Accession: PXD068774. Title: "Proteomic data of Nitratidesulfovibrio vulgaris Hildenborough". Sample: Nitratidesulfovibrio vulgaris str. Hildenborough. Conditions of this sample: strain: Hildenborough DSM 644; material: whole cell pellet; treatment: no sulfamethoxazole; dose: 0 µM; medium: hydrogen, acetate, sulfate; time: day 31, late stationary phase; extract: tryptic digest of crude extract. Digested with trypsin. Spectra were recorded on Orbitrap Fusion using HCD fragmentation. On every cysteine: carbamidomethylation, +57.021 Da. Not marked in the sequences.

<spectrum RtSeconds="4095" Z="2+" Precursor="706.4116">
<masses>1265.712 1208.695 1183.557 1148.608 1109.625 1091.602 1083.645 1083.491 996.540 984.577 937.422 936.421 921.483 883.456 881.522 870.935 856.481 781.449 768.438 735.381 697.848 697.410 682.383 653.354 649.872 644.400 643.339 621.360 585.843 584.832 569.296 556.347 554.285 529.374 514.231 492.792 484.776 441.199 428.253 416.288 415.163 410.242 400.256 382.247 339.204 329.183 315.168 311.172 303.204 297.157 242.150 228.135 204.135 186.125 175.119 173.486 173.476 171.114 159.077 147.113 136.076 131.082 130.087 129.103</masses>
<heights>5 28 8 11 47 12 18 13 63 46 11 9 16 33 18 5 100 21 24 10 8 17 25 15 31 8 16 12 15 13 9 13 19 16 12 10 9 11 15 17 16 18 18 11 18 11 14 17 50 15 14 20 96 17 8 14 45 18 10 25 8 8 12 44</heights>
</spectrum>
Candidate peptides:
* IGASVKPDDILVGK (confidence 0.99)
Mods: none | Intensity explained: 69% | Backbone bonds with an ion: 12 of 13 | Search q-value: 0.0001 | Precursor neutral mass: 1410.809 Da | Order taken from the database: P7-D8
Marked peaks:
- y1, 147.113
- y2, 204.135
- y3, 303.204
- y4, 416.288
- y5, 529.374
- y6, 644.400
- y8, 856.481
- y9, 984.577
- y9^2+, 492.792
- y10, 1083.645
- y11^2+, 585.843
- y12^2+, 621.360
- y13^2+, 649.872
- b2, 171.114
- b3, 242.150
- b4, 329.183
- b5, 428.253
- b6, 556.347
- b9, 883.456
- b10, 996.540
- b11, 1109.625
- b12, 1208.695
- b13, 1265.712
- y1-18, 129.103
- y1-17, 130.087
- y2-18, 186.125
- b4-18, 311.172
- b5-18, 410.242
- a5, 400.256
- precursor-18^2+, 697.410
- int(AS-28), 131.082
- int(AS), 159.077
- int(GASV), 315.168
- int(PDDI), 441.199
- int(PDDIL), 554.285
- int(PDDILV), 653.354